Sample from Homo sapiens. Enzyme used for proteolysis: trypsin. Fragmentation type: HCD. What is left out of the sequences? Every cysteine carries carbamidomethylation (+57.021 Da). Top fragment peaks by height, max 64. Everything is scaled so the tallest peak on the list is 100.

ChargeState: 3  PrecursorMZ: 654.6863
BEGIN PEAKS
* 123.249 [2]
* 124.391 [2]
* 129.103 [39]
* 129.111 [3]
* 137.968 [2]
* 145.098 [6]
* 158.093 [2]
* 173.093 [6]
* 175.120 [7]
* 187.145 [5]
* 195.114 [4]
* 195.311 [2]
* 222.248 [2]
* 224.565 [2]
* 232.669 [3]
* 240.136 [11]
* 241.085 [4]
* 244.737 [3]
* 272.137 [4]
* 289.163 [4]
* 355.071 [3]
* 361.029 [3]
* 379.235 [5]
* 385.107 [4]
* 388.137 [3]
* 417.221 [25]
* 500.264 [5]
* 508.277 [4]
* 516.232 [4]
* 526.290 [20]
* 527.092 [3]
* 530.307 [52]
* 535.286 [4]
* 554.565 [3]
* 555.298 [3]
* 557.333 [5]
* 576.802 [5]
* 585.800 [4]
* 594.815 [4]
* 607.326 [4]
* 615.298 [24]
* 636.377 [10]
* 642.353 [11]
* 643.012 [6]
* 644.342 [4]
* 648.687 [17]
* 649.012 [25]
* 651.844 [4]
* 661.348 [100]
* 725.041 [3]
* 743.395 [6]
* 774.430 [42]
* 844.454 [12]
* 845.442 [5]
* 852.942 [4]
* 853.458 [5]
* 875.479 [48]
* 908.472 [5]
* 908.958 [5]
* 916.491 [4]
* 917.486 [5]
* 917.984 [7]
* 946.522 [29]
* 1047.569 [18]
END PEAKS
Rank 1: KEEEVKTATATLMLQNR (0.99)
Calculated mass: 1961.0252 Da
Precursor mass error: +6.1 ppm
Explained intensity: 73%
Bonds covered: 15 of 16
Source protein: Cingulin-like protein 1 (CGNL1, Q0VF96)
Organism: Homo sapiens
Precursor neutral mass: 1961.037 Da
Order not shown by the fragments: none
Annotation:
  175.120 y1
  289.163 y2
  417.221 y3
  530.307 y4
  661.348 y5
  774.430 y6
  875.479 y7
  946.522 y8
  1047.569 y9
  852.942 y15(2+)
  917.486 y16(2+)
  516.232 b4
  615.298 b5
  743.395 b6
  844.454 b7
  594.815 b11(2+)
  158.093 y1-NH3
  272.137 y2-NH3
  908.472 y16-H2O(2+)
  908.958 y16-NH3(2+)
  240.136 b2-H2O
  535.286 b10-H2O(2+)
  585.800 b11-H2O(2+)
  642.353 b12-H2O(2+)
  648.687 precursor-H2O(3+)
  649.012 precursor-NH3(3+)
  145.098 int TA-CO
  173.093 int TA
  388.137 int EEE
  917.984 y16(2+) isotope